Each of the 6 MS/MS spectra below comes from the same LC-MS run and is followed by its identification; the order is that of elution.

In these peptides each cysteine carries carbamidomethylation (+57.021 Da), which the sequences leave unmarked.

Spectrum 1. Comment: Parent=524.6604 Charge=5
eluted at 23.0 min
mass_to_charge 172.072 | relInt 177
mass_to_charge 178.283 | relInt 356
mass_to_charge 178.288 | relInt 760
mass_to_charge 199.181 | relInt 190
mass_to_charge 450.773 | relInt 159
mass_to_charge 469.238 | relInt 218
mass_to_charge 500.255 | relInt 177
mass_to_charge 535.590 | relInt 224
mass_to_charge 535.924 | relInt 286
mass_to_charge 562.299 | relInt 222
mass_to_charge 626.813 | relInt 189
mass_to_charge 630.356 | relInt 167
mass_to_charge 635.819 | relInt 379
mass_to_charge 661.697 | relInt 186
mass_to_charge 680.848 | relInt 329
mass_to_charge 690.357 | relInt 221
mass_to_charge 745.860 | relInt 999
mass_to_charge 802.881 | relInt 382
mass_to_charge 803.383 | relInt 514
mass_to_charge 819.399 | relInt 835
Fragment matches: 562.299 = y4; 690.357 = y5 +Q; 819.399 = y6 +E; 635.819 = b11++; 745.860 = b13++ +YG; 802.881 = b14++ +N; 535.590 = b14+++; 626.813 = b11-H2O++; 172.072 = internal GN; 535.924 = b14+++ isotope; 803.383 = b14++ isotope
Peptide: DEGLRPHHIQSYGNPVEQTWQK - 90%

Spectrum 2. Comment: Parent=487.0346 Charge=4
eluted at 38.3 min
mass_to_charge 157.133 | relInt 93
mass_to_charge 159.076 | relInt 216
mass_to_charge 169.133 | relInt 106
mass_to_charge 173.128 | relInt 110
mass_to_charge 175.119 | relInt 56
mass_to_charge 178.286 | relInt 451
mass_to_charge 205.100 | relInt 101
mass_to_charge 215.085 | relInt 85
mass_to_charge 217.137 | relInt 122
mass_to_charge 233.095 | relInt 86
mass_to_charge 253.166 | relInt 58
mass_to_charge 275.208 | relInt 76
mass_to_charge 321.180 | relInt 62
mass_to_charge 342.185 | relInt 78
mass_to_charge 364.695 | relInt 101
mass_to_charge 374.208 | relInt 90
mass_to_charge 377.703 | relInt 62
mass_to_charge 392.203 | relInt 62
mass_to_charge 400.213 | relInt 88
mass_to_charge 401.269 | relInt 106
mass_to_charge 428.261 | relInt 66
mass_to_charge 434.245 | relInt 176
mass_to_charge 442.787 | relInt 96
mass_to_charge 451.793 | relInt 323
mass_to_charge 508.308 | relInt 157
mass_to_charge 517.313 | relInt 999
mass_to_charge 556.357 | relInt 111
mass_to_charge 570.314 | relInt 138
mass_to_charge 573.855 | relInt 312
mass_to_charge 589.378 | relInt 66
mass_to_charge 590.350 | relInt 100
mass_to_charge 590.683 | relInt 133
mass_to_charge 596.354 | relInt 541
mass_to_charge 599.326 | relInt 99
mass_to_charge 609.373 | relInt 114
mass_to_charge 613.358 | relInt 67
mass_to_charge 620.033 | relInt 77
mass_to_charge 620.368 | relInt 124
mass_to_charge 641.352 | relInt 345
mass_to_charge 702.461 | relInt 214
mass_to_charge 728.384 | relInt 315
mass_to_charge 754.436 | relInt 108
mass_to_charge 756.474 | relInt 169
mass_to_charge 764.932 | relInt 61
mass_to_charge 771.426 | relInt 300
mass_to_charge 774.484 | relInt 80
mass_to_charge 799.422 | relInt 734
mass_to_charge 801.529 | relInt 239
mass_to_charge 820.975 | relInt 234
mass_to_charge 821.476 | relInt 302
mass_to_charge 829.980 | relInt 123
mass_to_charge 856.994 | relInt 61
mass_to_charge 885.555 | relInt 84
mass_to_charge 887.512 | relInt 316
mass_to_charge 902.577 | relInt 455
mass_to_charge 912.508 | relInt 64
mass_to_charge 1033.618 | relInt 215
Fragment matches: 275.208 = y2 +KK; 589.378 = y5 +RAS; 702.461 = y6 +L; 801.529 = y7 +V; 401.269 = y7++; 902.577 = y8 +T; 451.793 = y8++; 1033.618 = y9 +M; 517.313 = y9++; 573.855 = y10++ +I; 609.373 = y11++ +A; 596.354 = y15+++; 620.033 = y16+++ +A; 159.076 = b2 +SA; 428.261 = b4 +IR; 728.384 = b6 +WN; 364.695 = b6++; 799.422 = b7 +A; 400.213 = b7++; 912.508 = b8 +I; 885.555 = y8-NH3; 442.787 = y8-H2O++; 508.308 = y9-H2O++; 771.426 = a7; 205.100 = internal MT-CO; 215.085 = internal MT-H2O; 233.095 = internal MT; 570.314 = internal IRWN; 620.368 = y16+++ isotope
Peptide: SAIRWNAIMTVLRASKK - 99%

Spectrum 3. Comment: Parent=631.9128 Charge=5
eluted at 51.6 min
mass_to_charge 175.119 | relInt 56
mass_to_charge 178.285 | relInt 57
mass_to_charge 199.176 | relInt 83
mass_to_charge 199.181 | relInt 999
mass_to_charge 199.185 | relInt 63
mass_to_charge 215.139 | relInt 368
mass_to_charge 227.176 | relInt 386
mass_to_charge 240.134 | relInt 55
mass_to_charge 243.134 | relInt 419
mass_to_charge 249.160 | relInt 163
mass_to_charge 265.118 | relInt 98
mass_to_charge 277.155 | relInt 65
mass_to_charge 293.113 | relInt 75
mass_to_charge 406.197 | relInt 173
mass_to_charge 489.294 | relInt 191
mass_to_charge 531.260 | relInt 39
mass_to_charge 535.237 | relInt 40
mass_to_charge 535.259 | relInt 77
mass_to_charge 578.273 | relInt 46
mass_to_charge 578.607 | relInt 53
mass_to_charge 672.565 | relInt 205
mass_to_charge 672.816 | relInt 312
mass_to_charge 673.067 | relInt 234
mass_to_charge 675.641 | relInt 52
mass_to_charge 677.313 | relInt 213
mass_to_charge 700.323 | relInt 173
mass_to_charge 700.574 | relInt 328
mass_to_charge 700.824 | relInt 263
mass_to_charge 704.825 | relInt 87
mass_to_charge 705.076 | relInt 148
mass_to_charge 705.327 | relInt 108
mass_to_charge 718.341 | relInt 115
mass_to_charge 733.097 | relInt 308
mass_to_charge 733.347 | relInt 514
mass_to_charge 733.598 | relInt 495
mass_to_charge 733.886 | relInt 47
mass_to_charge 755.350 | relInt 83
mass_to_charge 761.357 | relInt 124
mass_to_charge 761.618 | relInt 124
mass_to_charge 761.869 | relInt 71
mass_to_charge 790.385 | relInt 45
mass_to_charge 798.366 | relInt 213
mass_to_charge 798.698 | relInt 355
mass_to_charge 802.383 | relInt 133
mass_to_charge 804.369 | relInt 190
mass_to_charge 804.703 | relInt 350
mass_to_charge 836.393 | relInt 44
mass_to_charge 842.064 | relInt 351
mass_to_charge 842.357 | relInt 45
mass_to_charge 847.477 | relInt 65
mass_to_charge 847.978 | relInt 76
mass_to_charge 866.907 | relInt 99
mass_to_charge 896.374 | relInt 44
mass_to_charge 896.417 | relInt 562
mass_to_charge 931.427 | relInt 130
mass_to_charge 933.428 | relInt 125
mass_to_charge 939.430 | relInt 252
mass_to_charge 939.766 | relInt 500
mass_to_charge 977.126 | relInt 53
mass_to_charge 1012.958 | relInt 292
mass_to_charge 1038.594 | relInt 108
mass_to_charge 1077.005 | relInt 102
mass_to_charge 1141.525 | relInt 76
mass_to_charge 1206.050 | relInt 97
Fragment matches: 175.119 = y1 +R; 489.294 = y3 +KW; 790.385 = y6 +EGD; 531.260 = y8++ +RD; 677.313 = y10++ +YE; 802.383 = y12++ +HL; 535.259 = y12+++; 866.907 = y13++ +E; 578.273 = y13+++; 931.427 = y14++ +E; 1012.958 = y15++ +Y; 675.641 = y15+++; 1077.005 = y16++ +K; 718.341 = y16+++; 1141.525 = y17++ +E; 761.357 = y17+++; 1206.050 = y18++ +E; 804.369 = y18+++; 842.064 = y19+++ +L; 896.417 = y20+++ +Y; 939.430 = y21+++ +E; 977.126 = y22+++ +L; 227.176 = b2 +LL; 199.181 = a2; 406.197 = internal LEY; 535.237 = internal EYLE; 578.607 = y13+++ isotope; 804.703 = y18+++ isotope; 939.766 = y21+++ isotope
Peptide: LLLEYLEEKYEEHLYERDEGDKWR - 99%

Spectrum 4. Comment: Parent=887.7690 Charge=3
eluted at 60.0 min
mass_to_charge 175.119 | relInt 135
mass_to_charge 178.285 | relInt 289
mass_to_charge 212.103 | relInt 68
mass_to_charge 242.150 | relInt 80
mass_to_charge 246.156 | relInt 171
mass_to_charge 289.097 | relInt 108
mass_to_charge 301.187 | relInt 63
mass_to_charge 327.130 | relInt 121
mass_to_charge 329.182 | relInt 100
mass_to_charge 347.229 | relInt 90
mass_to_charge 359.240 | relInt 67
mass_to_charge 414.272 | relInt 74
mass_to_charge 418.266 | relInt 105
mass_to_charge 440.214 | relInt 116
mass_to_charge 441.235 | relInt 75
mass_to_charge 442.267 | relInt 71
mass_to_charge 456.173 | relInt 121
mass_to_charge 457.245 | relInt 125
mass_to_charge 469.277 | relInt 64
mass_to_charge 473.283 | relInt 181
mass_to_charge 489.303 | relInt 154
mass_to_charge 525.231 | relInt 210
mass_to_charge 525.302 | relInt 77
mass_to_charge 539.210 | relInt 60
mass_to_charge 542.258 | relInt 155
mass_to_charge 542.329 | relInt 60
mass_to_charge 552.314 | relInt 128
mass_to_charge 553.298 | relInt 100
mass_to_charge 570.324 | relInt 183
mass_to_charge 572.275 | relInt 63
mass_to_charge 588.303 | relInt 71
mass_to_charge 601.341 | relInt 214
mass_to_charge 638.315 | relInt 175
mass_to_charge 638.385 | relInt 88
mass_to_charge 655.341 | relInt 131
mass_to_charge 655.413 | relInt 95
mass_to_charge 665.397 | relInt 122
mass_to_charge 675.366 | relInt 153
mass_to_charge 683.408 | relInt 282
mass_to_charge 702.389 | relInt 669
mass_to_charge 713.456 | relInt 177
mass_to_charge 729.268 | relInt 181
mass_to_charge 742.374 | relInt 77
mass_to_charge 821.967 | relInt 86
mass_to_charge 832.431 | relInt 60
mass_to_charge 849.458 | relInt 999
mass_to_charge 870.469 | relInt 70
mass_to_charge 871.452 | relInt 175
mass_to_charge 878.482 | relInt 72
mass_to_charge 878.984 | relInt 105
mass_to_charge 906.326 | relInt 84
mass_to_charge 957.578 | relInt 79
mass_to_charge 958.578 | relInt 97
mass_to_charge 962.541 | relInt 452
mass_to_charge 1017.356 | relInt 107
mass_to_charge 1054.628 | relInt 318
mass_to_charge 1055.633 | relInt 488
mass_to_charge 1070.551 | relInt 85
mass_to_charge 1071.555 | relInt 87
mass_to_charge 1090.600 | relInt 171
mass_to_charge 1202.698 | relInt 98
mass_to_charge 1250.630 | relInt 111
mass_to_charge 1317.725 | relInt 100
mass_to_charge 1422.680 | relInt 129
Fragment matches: 175.119 = y1 +R; 246.156 = y2 +A; 359.240 = y3 +L; 473.283 = y4 +N; 601.341 = y5 +Q; 702.389 = y6 +T; 849.458 = y7 +F; 962.541 = y8 +L; 1090.600 = y9 +Q; 1250.630 = y10 +C; 1422.680 = y12 +GD; 329.182 = b4; 442.267 = b5 +L; 570.324 = b6 +Q; 683.408 = b7 +L; 832.431 = y7-NH3; 552.314 = b6-H2O; 553.298 = b6-NH3; 665.397 = b7-H2O; 301.187 = a4; 414.272 = a5; 542.329 = a6; 655.413 = a7; 212.103 = internal PN; 242.150 = internal LQ; 289.097 = internal CQ; 327.130 = internal PND; 440.214 = internal LPND; 456.173 = internal PNDE
Peptide: LTGGLQLPNDETGDCQLFTQNLAR - 99%

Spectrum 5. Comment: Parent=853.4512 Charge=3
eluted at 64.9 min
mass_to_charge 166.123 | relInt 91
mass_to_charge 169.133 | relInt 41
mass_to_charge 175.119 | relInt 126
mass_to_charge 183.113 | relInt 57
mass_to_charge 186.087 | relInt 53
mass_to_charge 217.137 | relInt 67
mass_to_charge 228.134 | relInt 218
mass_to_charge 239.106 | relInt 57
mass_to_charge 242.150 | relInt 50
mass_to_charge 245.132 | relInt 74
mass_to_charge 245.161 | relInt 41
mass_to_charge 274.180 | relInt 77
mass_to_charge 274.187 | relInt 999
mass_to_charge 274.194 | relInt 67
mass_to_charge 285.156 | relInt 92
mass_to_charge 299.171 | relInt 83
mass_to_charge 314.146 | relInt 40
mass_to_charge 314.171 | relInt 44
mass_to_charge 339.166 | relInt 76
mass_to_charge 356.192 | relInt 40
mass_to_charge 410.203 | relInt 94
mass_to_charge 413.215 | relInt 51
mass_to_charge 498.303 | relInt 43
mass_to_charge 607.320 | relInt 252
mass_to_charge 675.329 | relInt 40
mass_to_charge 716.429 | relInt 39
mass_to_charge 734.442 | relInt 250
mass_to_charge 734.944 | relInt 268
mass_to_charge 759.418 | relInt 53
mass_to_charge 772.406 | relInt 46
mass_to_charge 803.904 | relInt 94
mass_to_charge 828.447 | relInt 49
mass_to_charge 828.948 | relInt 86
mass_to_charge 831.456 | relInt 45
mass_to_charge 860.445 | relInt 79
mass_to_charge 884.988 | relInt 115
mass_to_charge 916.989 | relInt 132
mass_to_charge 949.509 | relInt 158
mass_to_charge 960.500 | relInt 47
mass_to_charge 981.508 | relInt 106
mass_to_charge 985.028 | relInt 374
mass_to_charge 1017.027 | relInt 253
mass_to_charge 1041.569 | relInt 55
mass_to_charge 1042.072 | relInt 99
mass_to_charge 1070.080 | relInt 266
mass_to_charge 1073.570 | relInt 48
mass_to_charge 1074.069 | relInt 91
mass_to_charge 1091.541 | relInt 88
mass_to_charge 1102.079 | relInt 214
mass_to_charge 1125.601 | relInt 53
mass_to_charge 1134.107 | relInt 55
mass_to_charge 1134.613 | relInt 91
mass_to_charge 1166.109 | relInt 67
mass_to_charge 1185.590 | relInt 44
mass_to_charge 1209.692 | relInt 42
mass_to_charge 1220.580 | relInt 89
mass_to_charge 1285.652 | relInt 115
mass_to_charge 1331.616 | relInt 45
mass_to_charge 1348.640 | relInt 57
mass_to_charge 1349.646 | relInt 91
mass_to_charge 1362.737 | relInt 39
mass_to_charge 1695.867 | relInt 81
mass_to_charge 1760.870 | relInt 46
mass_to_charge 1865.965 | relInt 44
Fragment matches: 175.119 = y1 +R; 274.187 = y2 +V; 607.320 = y5 +FAD; 1349.646 = y12; 675.329 = y12++; 803.904 = y14++ +TR; 860.445 = y15++ +I; 916.989 = y16++ +L; 981.508 = y17++ +E; 1017.027 = y18++ +A; 1073.570 = y19++ +I; 1102.079 = y20++ +G; 1166.109 = y21++ +Q; 228.134 = b3 +GAV; 356.192 = b4 +Q; 413.215 = b5 +G; 1209.692 = b12; 1285.652 = y12-CH4SO; 828.447 = y15-CH4SO++; 884.988 = y16-CH4SO++; 949.509 = y17-CH4SO++; 985.028 = y18-CH4SO++; 1041.569 = y19-CH4SO++; 1070.080 = y20-CH4SO++; 1134.107 = y21-CH4SO++; 339.166 = b4-NH3; 186.087 = internal QG; 242.150 = internal GIA; 285.156 = internal VQG; 299.171 = internal AVQ; 314.171 = internal IAE; 828.948 = y15-CH4SO++ isotope; 1042.072 = y19-CH4SO++ isotope; 1074.069 = y19++ isotope; 1134.613 = y21-CH4SO++ isotope
Peptide: GAVQGIAELITRPGLM(+15.99)NVDFADVR - 99%

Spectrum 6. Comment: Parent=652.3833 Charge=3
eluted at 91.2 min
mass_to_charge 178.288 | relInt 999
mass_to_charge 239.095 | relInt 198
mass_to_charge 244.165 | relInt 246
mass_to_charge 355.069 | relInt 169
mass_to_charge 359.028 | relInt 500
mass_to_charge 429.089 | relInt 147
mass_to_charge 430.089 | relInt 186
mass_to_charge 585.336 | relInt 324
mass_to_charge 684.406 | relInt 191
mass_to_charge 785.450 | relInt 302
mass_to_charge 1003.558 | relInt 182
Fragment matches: 244.165 = y2 +PK; 585.336 = y6; 684.406 = y7 +V; 785.450 = y8 +T; 1003.558 = y10 +FA
Peptide: TAIAIAVALAGFATVAQAAPK - 90%

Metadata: The sample under study is from Escherichia coli. Experimental condition: run type: fraction series; strain: K12; material: affinity pull-down eluate from cell lysate; genotype: SPA-tagged yacL; treatment: anti-FLAG pull-down, bait YacL; extract: sulfo-SDA crosslinked tryptic peptides, peptide size exclusion fraction; fraction: SEC fraction 08. Proteolytic enzyme: trypsin. The instrument in this experiment was Orbitrap Fusion Lumos.